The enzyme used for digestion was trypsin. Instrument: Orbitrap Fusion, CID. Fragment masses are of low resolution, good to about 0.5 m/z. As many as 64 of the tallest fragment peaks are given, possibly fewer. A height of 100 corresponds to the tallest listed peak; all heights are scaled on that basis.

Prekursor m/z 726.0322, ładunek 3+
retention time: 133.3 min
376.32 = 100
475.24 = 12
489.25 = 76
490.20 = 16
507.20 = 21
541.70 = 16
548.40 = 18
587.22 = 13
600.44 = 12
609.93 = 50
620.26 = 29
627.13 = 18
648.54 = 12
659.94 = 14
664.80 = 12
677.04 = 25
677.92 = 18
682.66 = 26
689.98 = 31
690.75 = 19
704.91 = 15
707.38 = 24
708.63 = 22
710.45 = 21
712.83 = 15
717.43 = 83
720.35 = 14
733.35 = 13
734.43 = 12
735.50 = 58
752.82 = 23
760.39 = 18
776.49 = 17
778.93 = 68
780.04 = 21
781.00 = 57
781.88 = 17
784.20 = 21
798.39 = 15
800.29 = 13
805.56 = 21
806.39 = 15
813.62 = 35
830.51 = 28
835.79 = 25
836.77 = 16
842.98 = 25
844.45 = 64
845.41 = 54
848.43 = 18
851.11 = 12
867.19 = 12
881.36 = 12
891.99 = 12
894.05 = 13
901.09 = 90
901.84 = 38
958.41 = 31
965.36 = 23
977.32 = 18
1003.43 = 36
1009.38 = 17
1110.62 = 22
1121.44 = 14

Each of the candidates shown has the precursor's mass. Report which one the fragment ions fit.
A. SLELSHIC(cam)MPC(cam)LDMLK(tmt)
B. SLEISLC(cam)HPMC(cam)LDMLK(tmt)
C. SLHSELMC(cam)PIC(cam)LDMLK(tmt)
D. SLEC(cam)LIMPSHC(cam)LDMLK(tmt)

Answer: C (SLHSELMC(cam)PIC(cam)LDMLK(tmt)). The number of matched b and y ions is 11 for A, 10 for B, 14 for C and 10 for D.

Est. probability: 0.99
Marked peaks: y1 at 376.32, y2 at 489.25, y2 iso1 at 490.20, y8^2 at 609.93, y3 at 620.26, b11^2 at 664.80, y9^2 at 689.98, parent-H2O^3 at 720.35, y4 at 735.50, b13^2 at 778.93, b7 at 798.39, y5-H2O at 830.51, b14^2 at 844.45, y5 at 848.43, b15^2 at 901.09, b8 at 958.41, y7 at 1121.44